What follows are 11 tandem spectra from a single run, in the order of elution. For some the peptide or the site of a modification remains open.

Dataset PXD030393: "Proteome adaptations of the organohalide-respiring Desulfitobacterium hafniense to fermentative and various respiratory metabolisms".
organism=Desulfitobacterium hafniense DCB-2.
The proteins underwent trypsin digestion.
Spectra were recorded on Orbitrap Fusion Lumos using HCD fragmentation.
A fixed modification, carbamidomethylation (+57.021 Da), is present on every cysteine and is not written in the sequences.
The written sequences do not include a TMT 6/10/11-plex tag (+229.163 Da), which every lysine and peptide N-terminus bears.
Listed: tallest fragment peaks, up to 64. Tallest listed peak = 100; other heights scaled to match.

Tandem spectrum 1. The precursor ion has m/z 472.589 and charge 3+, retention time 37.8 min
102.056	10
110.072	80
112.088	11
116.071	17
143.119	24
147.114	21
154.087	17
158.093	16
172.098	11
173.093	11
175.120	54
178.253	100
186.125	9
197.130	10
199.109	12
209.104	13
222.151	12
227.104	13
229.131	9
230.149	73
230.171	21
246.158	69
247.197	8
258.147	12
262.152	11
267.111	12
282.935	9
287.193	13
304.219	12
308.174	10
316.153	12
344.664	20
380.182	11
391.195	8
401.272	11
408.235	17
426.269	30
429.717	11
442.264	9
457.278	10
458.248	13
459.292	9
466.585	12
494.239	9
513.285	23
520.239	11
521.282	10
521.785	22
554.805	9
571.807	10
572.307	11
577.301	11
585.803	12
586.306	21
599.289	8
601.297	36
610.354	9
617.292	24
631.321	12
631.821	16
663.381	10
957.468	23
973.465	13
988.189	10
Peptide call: GRP[Oxidation]ASTPEEAR
Confidence in the match: speculative, 35%
Precursor neutral mass: 1414.745 Da
Fragment assignments:
102.056	10	Imm-E
110.072	80	none
112.088	11	Imm-R-NH3
116.071	17	none
143.119	24	none
147.114	21	none
154.087	17	none
158.093	16	y1-NH3
172.098	11	none
173.093	11	none
175.120	54	y1
178.253	100	none
186.125	9	none
197.130	10	none
199.109	12	none
209.104	13	none
222.151	12	b2++
227.104	13	none
229.131	9	y2-NH3
230.149	73	none
230.171	21	tag ion
246.158	69	y2
247.197	8	none
258.147	12	none
262.152	11	none
267.111	12	none
282.935	9	none
287.193	13	b1
304.219	12	none
308.174	10	none
316.153	12	none
344.664	20	none
380.182	11	none
391.195	8	none
401.272	11	none
408.235	17	b6++
426.269	30	b2-NH3
429.717	11	none
442.264	9	none
457.278	10	none
458.248	13	none
459.292	9	none
466.585	12	prec-H2O+++
494.239	9	none
513.285	23	none
520.239	11	none
521.282	10	b8++
521.785	22	none
554.805	9	none
571.807	10	none
572.307	11	none
577.301	11	none
585.803	12	b9++
586.306	21	none
599.289	8	none
601.297	36	y5
610.354	9	b4-NH3
617.292	24	none
631.321	12	none
631.821	16	none
663.381	10	none
957.468	23	none
973.465	13	y9
988.189	10	none

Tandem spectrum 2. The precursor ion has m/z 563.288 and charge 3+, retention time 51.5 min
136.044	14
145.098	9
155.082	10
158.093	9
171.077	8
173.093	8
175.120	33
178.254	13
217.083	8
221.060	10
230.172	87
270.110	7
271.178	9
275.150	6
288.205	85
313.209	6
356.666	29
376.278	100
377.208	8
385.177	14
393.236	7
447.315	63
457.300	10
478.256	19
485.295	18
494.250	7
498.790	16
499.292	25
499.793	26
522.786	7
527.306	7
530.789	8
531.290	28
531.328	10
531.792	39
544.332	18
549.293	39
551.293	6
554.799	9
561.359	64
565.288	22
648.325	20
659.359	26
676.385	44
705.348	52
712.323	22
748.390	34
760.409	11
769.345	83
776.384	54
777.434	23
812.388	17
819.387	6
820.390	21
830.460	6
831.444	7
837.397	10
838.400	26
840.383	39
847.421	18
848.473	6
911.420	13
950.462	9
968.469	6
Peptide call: M[Dioxidation]TAM[Oxidation]GAATDNAK
Confidence in the match: good, 90%
Calculated mass: 1686.8323 Da
Bond coverage: 11 of 11
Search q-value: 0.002
Source protein: ATP synthase gamma chain (atpG, B8FZ35)
Protein's organism: Desulfitobacterium hafniense
Precursor neutral mass: 1686.842 Da
Fragment assignments:
136.044	14	none
145.098	9	none
155.082	10	none
158.093	9	none
171.077	8	none
173.093	8	none
175.120	33	none
178.254	13	none
217.083	8	none
221.060	10	none
230.172	87	tag ion
270.110	7	none
271.178	9	none
275.150	6	none
288.205	85	none
313.209	6	none
356.666	29	none
376.278	100	y1
377.208	8	none
385.177	14	none
393.236	7	none
447.315	63	y2
457.300	10	none
478.256	19	none
485.295	18	none
494.250	7	b2
498.790	16	none
499.292	25	none
499.793	26	none
522.786	7	none
527.306	7	none
530.789	8	none
531.290	28	none
531.328	10	none
531.792	39	none
544.332	18	y3-NH3
549.293	39	none
551.293	6	none
554.799	9	none
561.359	64	y3
565.288	22	b3
648.325	20	y11++
659.359	26	y4-NH3
676.385	44	y4
705.348	52	b5-CH4SO
712.323	22	b4
748.390	34	none
760.409	11	y5-NH3
769.345	83	b5
776.384	54	b6-CH4SO
777.434	23	y5
812.388	17	a6
819.387	6	none
820.390	21	none
830.460	6	y6-H2O
831.444	7	y6-NH3
837.397	10	none
838.400	26	none
840.383	39	b6
847.421	18	b7-CH4SO
848.473	6	y6
911.420	13	b7
950.462	9	none
968.469	6	none

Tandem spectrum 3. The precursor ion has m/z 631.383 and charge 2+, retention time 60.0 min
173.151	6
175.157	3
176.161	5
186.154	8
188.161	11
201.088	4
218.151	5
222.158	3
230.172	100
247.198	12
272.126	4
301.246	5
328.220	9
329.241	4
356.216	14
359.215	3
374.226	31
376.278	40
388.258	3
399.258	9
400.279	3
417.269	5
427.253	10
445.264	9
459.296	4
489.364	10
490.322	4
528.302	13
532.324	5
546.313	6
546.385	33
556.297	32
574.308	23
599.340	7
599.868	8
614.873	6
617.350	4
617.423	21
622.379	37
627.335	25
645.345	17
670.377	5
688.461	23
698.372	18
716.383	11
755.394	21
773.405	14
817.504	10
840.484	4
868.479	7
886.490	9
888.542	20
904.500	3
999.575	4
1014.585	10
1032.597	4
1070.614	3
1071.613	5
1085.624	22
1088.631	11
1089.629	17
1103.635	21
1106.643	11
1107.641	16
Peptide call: no confident match
Precursor neutral mass: 1260.751 Da

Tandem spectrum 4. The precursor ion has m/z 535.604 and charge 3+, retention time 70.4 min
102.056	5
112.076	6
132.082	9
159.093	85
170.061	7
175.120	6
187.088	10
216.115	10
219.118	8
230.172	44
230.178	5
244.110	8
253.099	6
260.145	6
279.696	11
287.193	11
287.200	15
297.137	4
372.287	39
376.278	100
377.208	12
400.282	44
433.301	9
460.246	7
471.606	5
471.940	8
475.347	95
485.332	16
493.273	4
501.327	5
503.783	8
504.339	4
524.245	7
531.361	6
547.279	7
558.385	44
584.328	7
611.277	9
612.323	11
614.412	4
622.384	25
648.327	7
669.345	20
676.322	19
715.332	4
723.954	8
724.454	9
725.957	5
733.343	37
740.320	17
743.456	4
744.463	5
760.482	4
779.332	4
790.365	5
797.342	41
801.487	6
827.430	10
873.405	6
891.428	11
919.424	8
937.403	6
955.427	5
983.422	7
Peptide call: M[Dioxidation]MSEGWM[Oxidation]VK
Confidence in the match: tentative, 60%
Lower-ranked matches: MM[Dioxidation]SEGWM[Oxidation]VK - speculative, 30%
Source protein: Exonuclease RNase T and DNA polymerase III (Dhaf_2950, B8FYQ0)
Protein's organism: Desulfitobacterium hafniense
Precursor neutral mass: 1603.790 Da
Fragment assignments (top candidate):
102.056	5	Imm-E
112.076	6	none
132.082	9	none
159.093	85	Imm-W
170.061	7	none
175.120	6	none
187.088	10	none
216.115	10	none
219.118	8	none
230.172	44	tag ion
230.178	5	none
244.110	8	none
253.099	6	none
260.145	6	none
279.696	11	none
287.193	11	none
287.200	15	none
297.137	4	none
372.287	39	none
376.278	100	y1
377.208	12	none
400.282	44	none
433.301	9	none
460.246	7	none
471.606	5	none
471.940	8	none
475.347	95	y2
485.332	16	none
493.273	4	none
501.327	5	none
503.783	8	none
504.339	4	none
524.245	7	b2
531.361	6	none
547.279	7	none
558.385	44	y3-CH4SO
584.328	7	none
611.277	9	b3
612.323	11	none
614.412	4	none
622.384	25	y3
648.327	7	none
669.345	20	none
676.322	19	none
715.332	4	none
723.954	8	none
724.454	9	none
725.957	5	none
733.343	37	none
740.320	17	b4
743.456	4	none
744.463	5	y4-CH4SO
760.482	4	none
779.332	4	b5-H2O
790.365	5	none
797.342	41	b5
801.487	6	y5-CH4SO
827.430	10	none
873.405	6	none
891.428	11	none
919.424	8	none
937.403	6	none
955.427	5	a6
983.422	7	b6

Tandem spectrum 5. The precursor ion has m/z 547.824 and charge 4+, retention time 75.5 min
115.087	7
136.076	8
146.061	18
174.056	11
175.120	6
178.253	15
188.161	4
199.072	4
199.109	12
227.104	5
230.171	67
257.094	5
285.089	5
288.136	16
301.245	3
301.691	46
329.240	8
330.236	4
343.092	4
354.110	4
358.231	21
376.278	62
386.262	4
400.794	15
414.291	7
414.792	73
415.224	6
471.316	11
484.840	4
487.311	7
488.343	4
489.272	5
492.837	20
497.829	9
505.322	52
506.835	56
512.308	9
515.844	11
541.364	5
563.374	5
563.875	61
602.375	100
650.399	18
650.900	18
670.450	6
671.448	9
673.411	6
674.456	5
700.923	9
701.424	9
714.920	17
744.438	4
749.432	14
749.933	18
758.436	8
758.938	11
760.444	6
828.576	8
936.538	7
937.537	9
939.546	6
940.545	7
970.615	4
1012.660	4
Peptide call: QLKPSPW[Trp->Kynurenin]ESAPEK
Confidence in the match: good, 85%
Calculated mass: 2187.2508 Da
Bond coverage: 10 of 12
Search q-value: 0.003
Source protein: 4-hydroxy-3-methylbut-2-enyl diphosphate reductase (ispH, B8G2Q3)
Protein's organism: Desulfitobacterium hafniense
Precursor neutral mass: 2187.267 Da
Fragment assignments:
115.087	7	none
136.076	8	none
146.061	18	none
174.056	11	none
175.120	6	none
178.253	15	none
188.161	4	none
199.072	4	none
199.109	12	int. PE-CO
227.104	5	int. PE
230.171	67	tag ion
257.094	5	none
285.089	5	none
288.136	16	int. PW[Trp->Kynurenin]
301.245	3	none
301.691	46	y3++
329.240	8	none
330.236	4	a1
343.092	4	none
354.110	4	none
358.231	21	b1
376.278	62	y1
386.262	4	none
400.794	15	none
414.291	7	none
414.792	73	b3++
415.224	6	none
471.316	11	b2
484.840	4	none
487.311	7	y2-H2O
488.343	4	none
489.272	5	none
492.837	20	none
497.829	9	b5-H2O++
505.322	52	y2
506.835	56	b5++
512.308	9	none
515.844	11	none
541.364	5	none
563.374	5	none
563.875	61	none
602.375	100	y3
650.399	18	b7++
650.900	18	b7++ 13C
670.450	6	none
671.448	9	none
673.411	6	y4
674.456	5	none
700.923	9	none
701.424	9	none
714.920	17	b8++
744.438	4	none
749.432	14	b9-H2O++
749.933	18	b9-H2O++ 13C
758.436	8	b9++
758.938	11	b9++ 13C
760.444	6	y5
828.576	8	b3
936.538	7	none
937.537	9	none
939.546	6	none
940.545	7	none
970.615	4	none
1012.660	4	b5

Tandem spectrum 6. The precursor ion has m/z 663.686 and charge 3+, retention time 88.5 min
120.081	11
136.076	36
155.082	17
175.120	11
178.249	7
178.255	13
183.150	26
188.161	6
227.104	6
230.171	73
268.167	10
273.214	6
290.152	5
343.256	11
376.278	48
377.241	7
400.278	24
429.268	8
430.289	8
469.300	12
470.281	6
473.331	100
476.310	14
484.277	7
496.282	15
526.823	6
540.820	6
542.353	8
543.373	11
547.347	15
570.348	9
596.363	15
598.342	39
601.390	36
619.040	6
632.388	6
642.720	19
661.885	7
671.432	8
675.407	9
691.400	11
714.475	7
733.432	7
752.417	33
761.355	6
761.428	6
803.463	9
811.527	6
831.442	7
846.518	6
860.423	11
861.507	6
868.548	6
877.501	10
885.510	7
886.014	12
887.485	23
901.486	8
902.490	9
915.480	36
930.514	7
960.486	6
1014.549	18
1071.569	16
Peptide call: FVAQQPQ[Deamidated]CGFGYK
Confidence in the match: good, 85%
Calculated mass: 1988.0232 Da
Bond coverage: 8 of 12
Source protein: Carbon monoxide dehydrogenase (Dhaf_2798, B8FXA3)
Protein's organism: Desulfitobacterium hafniense
Precursor neutral mass: 1988.036 Da
Fragment assignments:
120.081	11	Imm-F
136.076	36	Imm-Y
155.082	17	none
175.120	11	none
178.249	7	none
178.255	13	none
183.150	26	none
188.161	6	none
227.104	6	none
230.171	73	tag ion
268.167	10	none
273.214	6	none
290.152	5	none
343.256	11	none
376.278	48	y1
377.241	7	b1
400.278	24	none
429.268	8	none
430.289	8	none
469.300	12	none
470.281	6	none
473.331	100	none
476.310	14	b2
484.277	7	none
496.282	15	none
526.823	6	none
540.820	6	none
542.353	8	none
543.373	11	none
547.347	15	b3
570.348	9	none
596.363	15	y3
598.342	39	none
601.390	36	none
619.040	6	none
632.388	6	none
642.720	19	none
661.885	7	none
671.432	8	none
675.407	9	b4
691.400	11	none
714.475	7	none
733.432	7	none
752.417	33	none
761.355	6	none
761.428	6	none
803.463	9	b5
811.527	6	none
831.442	7	none
846.518	6	none
860.423	11	none
861.507	6	none
868.548	6	none
877.501	10	none
885.510	7	none
886.014	12	none
887.485	23	none
901.486	8	none
902.490	9	none
915.480	36	none
930.514	7	none
960.486	6	y6
1014.549	18	none
1071.569	16	none

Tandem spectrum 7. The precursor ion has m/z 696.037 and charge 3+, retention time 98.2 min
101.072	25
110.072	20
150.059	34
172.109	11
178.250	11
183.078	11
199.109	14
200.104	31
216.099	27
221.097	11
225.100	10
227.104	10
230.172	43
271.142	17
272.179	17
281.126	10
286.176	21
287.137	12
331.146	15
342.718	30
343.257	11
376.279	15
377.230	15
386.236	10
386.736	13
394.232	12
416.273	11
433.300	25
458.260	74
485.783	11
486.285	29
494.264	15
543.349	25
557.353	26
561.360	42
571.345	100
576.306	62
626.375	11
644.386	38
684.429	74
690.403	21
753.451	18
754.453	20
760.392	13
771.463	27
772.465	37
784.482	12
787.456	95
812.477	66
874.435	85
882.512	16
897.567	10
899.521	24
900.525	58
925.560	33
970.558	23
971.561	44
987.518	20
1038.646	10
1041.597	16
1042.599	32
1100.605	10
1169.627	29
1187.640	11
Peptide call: LVDSPAIILSH[Oxidation]YGTHSM
Confidence in the match: speculative, 20%
Lower-ranked matches: LVDSPAIILSHYGTH[Oxidation]SM - speculative, 20%
Precursor neutral mass: 2085.089 Da
Fragment assignments (top candidate):
101.072	25	none
110.072	20	Imm-H
150.059	34	y1
172.109	11	none
178.250	11	none
183.078	11	none
199.109	14	none
200.104	31	none
216.099	27	none
221.097	11	none
225.100	10	none
227.104	10	none
230.172	43	tag ion
271.142	17	none
272.179	17	none
281.126	10	none
286.176	21	none
287.137	12	none
331.146	15	none
342.718	30	none
343.257	11	b1
376.279	15	none
377.230	15	none
386.236	10	none
386.736	13	none
394.232	12	none
416.273	11	none
433.300	25	none
458.260	74	none
485.783	11	none
486.285	29	none
494.264	15	none
543.349	25	none
557.353	26	b3
561.360	42	none
571.345	100	none
576.306	62	none
626.375	11	b4-H2O
644.386	38	b4
684.429	74	none
690.403	21	none
753.451	18	none
754.453	20	none
760.392	13	none
771.463	27	none
772.465	37	none
784.482	12	a6
787.456	95	none
812.477	66	b6
874.435	85	none
882.512	16	none
897.567	10	a7
899.521	24	none
900.525	58	none
925.560	33	b7
970.558	23	none
971.561	44	none
987.518	20	none
1038.646	10	b8
1041.597	16	none
1042.599	32	none
1100.605	10	none
1169.627	29	none
1187.640	11	none

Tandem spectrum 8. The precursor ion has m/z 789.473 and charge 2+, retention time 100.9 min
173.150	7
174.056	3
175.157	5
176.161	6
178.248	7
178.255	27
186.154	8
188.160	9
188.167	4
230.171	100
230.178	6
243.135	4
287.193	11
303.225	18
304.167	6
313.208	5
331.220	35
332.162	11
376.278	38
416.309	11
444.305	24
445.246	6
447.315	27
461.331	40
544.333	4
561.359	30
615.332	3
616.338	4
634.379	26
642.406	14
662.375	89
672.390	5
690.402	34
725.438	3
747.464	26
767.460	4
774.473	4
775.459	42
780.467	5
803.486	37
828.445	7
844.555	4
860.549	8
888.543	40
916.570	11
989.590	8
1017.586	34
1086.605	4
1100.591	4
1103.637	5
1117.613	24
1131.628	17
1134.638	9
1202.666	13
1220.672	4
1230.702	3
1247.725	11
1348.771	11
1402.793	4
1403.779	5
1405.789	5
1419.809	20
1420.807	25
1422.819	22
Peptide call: TLW[Dioxidation]ILENAK
Confidence in the match: good, 90%
Calculated mass: 1576.9230 Da
Bond coverage: 8 of 8
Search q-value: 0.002
Source protein: Outer membrane efflux protein (Dhaf_4479, B8FWI2)
Protein's organism: Desulfitobacterium hafniense
Precursor neutral mass: 1576.931 Da
Fragment assignments:
173.150	7	none
174.056	3	none
175.157	5	none
176.161	6	none
178.248	7	none
178.255	27	none
186.154	8	none
188.160	9	none
188.167	4	none
230.171	100	tag ion
230.178	6	none
243.135	4	int. LE
287.193	11	none
303.225	18	a1
304.167	6	int. LW[Dioxidation]-CO
313.208	5	none
331.220	35	b1
332.162	11	int. LW[Dioxidation]
376.278	38	y1
416.309	11	a2
444.305	24	b2
445.246	6	int. LW[Dioxidation]I
447.315	27	y2
461.331	40	none
544.333	4	y3-NH3
561.359	30	y3
615.332	3	none
616.338	4	none
634.379	26	a3
642.406	14	none
662.375	89	b3
672.390	5	y4-H2O
690.402	34	y4
725.438	3	none
747.464	26	a4
767.460	4	none
774.473	4	none
775.459	42	b4
780.467	5	prec-H2O++
803.486	37	y5
828.445	7	none
844.555	4	none
860.549	8	a5
888.543	40	b5
916.570	11	y6
989.590	8	a6
1017.586	34	b6
1086.605	4	none
1100.591	4	none
1103.637	5	a7
1117.613	24	y7-NH3
1131.628	17	b7
1134.638	9	y7
1202.666	13	b8
1220.672	4	none
1230.702	3	y8-NH3
1247.725	11	y8
1348.771	11	none
1402.793	4	none
1403.779	5	none
1405.789	5	none
1419.809	20	none
1420.807	25	none
1422.819	22	none

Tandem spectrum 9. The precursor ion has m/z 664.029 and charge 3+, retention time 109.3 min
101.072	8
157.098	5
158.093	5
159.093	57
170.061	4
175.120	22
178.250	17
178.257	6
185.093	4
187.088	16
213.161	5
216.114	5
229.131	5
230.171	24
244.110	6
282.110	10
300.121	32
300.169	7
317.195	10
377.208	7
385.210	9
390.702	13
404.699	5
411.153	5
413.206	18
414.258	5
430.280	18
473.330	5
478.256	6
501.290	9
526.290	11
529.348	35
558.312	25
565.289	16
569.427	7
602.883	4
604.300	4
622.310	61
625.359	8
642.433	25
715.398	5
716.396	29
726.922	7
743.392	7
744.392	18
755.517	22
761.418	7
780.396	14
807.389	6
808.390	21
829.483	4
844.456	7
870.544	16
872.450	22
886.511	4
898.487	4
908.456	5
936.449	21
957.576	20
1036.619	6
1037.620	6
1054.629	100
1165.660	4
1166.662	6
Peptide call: M[Oxidation]TSGWQPSDLIVIAAR
Confidence in the match: firm, 99%
Calculated mass: 1989.0556 Da
Bond coverage: 14 of 15
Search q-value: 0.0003
Source protein: Replicative DNA helicase (Dhaf_4929, B8G0I7)
Protein's organism: Desulfitobacterium hafniense
Precursor neutral mass: 1989.065 Da
Fragment assignments:
101.072	8	Imm-Q
157.098	5	int. PS-CO
158.093	5	y1-NH3
159.093	57	Imm-W
170.061	4	none
175.120	22	y1
178.250	17	none
178.257	6	none
185.093	4	int. PS
187.088	16	none
213.161	5	int. IV
216.114	5	int. GW-CO
229.131	5	y2-NH3
230.171	24	tag ion
244.110	6	int. GW
282.110	10	int. PSD-H2O
300.121	32	int. PSD
300.169	7	y3-NH3
317.195	10	y3
377.208	7	b1
385.210	9	none
390.702	13	none
404.699	5	none
411.153	5	none
413.206	18	int. PSDL
414.258	5	b2-CH4SO
430.280	18	y4
473.330	5	none
478.256	6	b2
501.290	9	b3-CH4SO
526.290	11	int. PSDLI
529.348	35	y5
558.312	25	b4-CH4SO
565.289	16	b3
569.427	7	none
602.883	4	none
604.300	4	b4-H2O
622.310	61	b4
625.359	8	int. PSDLIV
642.433	25	y6
715.398	5	none
716.396	29	none
726.922	7	none
743.392	7	none
744.392	18	b5-CH4SO
755.517	22	y7
761.418	7	none
780.396	14	a5
807.389	6	none
808.390	21	b5
829.483	4	none
844.456	7	none
870.544	16	y8
872.450	22	b6-CH4SO
886.511	4	none
898.487	4	none
908.456	5	a6
936.449	21	b6
957.576	20	y9
1036.619	6	y10-H2O
1037.620	6	y10-H2O 13C
1054.629	100	y10
1165.660	4	y11-NH3
1166.662	6	y11-NH3 13C

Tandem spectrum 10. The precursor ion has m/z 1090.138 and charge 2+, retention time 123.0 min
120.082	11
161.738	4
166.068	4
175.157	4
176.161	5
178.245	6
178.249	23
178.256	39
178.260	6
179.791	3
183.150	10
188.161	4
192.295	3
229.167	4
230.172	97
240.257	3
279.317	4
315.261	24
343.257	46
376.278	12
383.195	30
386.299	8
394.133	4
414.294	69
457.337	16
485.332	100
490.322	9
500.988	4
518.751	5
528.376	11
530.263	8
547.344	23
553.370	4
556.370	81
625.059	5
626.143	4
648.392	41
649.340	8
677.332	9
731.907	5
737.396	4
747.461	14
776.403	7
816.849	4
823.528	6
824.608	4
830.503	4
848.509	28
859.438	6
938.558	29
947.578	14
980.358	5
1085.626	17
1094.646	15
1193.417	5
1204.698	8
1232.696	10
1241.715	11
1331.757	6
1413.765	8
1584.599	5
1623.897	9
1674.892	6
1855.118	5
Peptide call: LAAAPLGDFFVTVTGNK
Confidence in the match: firm, 99%
Calculated mass: 2178.2454 Da
Bond coverage: 15 of 16
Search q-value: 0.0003
Source protein: Adenosylhomocysteinase (ahcY, B8G010)
Protein's organism: Desulfitobacterium hafniense
Precursor neutral mass: 2178.261 Da
Fragment assignments:
120.082	11	Imm-F
161.738	4	none
166.068	4	none
175.157	4	none
176.161	5	none
178.245	6	none
178.249	23	none
178.256	39	none
178.260	6	none
179.791	3	none
183.150	10	none
188.161	4	none
192.295	3	none
229.167	4	none
230.172	97	tag ion
240.257	3	none
279.317	4	none
315.261	24	a1
343.257	46	b1
376.278	12	y1
383.195	30	int. PLGD
386.299	8	a2
394.133	4	none
414.294	69	b2
457.337	16	a3
485.332	100	b3
490.322	9	y2
500.988	4	none
518.751	5	none
528.376	11	a4
530.263	8	int. PLGDF
547.344	23	y3
553.370	4	none
556.370	81	b4
625.059	5	none
626.143	4	none
648.392	41	y4
649.340	8	none
677.332	9	int. PLGDFF
731.907	5	none
737.396	4	none
747.461	14	y5
776.403	7	none
816.849	4	none
823.528	6	b7
824.608	4	none
830.503	4	y6-H2O
848.509	28	y6
859.438	6	none
938.558	29	b8
947.578	14	y7
980.358	5	none
1085.626	17	b9
1094.646	15	y8
1193.417	5	none
1204.698	8	a10
1232.696	10	b10
1241.715	11	y9
1331.757	6	b11
1413.765	8	y11
1584.599	5	none
1623.897	9	y13
1674.892	6	none
1855.118	5	none

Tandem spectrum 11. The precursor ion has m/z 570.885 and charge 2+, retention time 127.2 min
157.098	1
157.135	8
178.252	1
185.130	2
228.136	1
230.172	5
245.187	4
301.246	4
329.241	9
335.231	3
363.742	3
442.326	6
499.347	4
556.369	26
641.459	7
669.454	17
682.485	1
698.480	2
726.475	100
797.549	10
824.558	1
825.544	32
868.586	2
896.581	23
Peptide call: VLGGLGVAIL
Confidence in the match: firm, 99%
Calculated mass: 1139.7481 Da
Bond coverage: 8 of 9
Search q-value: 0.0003
Source protein: Small ribosomal subunit protein uS8 (rpsH, B8G1Y0)
Protein's organism: Desulfitobacterium hafniense
Precursor neutral mass: 1139.755 Da
Fragment assignments:
157.098	1	int. GV
157.135	8	int. AI-CO
178.252	1	none
185.130	2	int. AI
228.136	1	int. LGG
230.172	5	tag ion
245.187	4	y2
301.246	4	a1
329.241	9	b1
335.231	3	none
363.742	3	none
442.326	6	b2
499.347	4	b3
556.369	26	b4
641.459	7	a5
669.454	17	b5
682.485	1	none
698.480	2	a6
726.475	100	b6
797.549	10	a7
824.558	1	none
825.544	32	b7
868.586	2	a8
896.581	23	b8